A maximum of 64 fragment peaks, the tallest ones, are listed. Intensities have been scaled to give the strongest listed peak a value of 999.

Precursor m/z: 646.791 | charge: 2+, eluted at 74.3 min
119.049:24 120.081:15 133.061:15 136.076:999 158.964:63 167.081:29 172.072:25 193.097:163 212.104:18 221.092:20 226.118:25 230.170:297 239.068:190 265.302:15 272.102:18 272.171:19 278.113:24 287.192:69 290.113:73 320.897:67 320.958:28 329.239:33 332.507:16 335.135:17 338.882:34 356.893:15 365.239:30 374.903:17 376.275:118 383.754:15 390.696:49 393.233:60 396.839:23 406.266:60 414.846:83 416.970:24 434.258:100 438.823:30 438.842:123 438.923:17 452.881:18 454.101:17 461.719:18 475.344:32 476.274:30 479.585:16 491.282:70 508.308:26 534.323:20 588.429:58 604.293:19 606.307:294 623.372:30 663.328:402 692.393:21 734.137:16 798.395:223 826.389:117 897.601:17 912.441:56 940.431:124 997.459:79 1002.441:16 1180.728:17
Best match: [TMT6plex]-GFGDGYNGYGG (firm)
PTMs: a TMT 6/10/11-plex tag on the N-terminus
Monoisotopic mass: 1291.5672 Da
Taxon: Homo sapiens
Measured neutral mass: 1291.567 Da
Specificity: one end was not made by the enzyme
Residues the ladder does not order: none
Labelled peaks: 133.061 = y2 | 287.192 = b1 | 434.258 = b2 | 491.282 = b3 | 606.307 = b4 | 663.328 = b5 | 826.389 = b6 | 940.431 = b7 | 997.459 = b8 | 278.113 = y3-18 | 335.135 = y4-18 | 406.266 = a2 | 798.395 = a6 | 912.441 = a7 | 172.072 = NG internal | 193.097 = GY-28 internal | 221.092 = GY internal | 120.081 = F immonium | 136.076 = Y immonium | 230.170 = cleaved tag

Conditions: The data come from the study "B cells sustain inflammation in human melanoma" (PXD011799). The sample material stems from Homo sapiens. Sample details: material: EBV-immortalized B cells (peripheral blood and tumor-associated); extract: TiO2 phosphopeptide enrichment; fraction: 9. Proteolysis was carried out with trypsin. Fragmentation by HCD; spectra measured on Orbitrap Fusion Lumos.